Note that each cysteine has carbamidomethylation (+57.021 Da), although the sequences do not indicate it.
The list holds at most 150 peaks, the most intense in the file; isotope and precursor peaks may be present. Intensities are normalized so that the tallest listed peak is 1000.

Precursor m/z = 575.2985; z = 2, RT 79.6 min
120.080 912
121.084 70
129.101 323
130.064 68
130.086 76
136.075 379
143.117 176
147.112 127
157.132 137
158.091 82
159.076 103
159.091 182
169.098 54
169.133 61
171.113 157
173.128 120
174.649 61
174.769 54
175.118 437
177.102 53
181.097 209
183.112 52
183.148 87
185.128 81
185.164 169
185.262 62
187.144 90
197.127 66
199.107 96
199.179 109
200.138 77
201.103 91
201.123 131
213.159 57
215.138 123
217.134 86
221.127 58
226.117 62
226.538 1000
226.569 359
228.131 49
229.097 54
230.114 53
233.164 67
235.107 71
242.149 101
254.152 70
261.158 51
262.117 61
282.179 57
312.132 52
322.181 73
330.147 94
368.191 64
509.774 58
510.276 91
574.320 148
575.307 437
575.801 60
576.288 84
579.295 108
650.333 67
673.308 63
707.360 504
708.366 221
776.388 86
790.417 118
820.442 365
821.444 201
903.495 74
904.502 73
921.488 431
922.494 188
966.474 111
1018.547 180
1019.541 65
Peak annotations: 175.118 [y1 +R] | 322.181 [y2 +F] | 579.295 [y4 +WA] | 650.333 [y5 +A] | 707.360 [y6 +G] | 820.442 [y7 +L] | 921.488 [y8 +T] | 1018.547 [y9 +P] | 509.774 [y9++] | 229.097 [b2 +MP] | 330.147 [b3 +T] | 158.091 [y1-NH3] | 312.132 [b3-H2O] | 201.103 [a2] | 242.149 [internal-LGA] | 120.080 [imm. F] | 159.091 [imm. W] | 121.084 [imm. F iso1] | 708.366 [y6 iso1] | 821.444 [y7 iso1] | 922.494 [y8 iso1]
Leading candidate: MPTLGAWAFR 99%
Elemental formula: C54H80N14O12S
Calculated monoisotopic mass: 1148.5801 Da
Precursor error: +2.1 ppm
Share of listed intensity explained: 39%
Bond coverage: 8 of 9
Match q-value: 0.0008
Measured neutral mass: 1148.582 Da

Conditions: Peptides were generated by digestion with trypsin. Instrument = Orbitrap Exploris 480.